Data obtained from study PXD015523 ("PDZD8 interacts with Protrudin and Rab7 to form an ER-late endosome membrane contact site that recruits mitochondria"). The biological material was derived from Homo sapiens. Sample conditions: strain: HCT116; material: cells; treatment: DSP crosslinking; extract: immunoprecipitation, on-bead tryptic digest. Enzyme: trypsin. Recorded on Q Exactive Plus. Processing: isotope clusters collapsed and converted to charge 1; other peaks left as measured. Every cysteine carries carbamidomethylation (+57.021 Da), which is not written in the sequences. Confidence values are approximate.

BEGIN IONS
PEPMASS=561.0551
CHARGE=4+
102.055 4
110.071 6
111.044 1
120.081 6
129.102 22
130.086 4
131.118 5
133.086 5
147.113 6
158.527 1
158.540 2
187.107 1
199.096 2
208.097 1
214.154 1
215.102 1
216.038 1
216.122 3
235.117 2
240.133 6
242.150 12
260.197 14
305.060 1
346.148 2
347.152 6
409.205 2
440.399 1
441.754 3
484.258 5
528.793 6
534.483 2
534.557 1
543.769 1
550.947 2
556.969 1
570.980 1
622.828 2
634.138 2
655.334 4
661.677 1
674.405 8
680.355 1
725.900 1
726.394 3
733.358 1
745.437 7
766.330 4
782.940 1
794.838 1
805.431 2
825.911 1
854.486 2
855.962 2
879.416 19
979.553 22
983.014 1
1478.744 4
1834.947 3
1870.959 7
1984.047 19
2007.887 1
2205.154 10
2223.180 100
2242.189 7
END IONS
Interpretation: EKLCFLDKVEPHATIAEIK
Estimated probability: 99%
Close rivals: none close
Chemical formula: C101H165N25O30S; Calculated monoisotopic mass: 2240.1875 Da; Explained intensity: 43%; Bond coverage: 11 of 18; From protein: Very-long-chain enoyl-CoA reductase (TECR, Q9NZ01); Protein positions: 15-33; Taxon: Homo sapiens; Precursor neutral mass: 2240.191 Da
What each peak is: 102.055 a1+ | 110.071 imm. H | 120.081 imm. F | 129.102 y1-H2O+ | 130.086 y1-NH3+ | 147.113 y1+ | 240.133 b2-H2O+ | 260.197 y2+ | 441.754 y8++ | 484.258 y13+++ | 528.793 y18++++ | 570.980 y15+++ | 622.828 b10-H2O++ | 674.405 y6+ | 680.355 b11++ | 725.900 y13++ | 745.437 y7+ | 825.911 b14-H2O++ | 855.962 y15++ | 979.553 y9+ | 1478.744 b12-H2O+ | 1834.947 b16-H2O+ | 1870.959 y16+ | 1984.047 y17+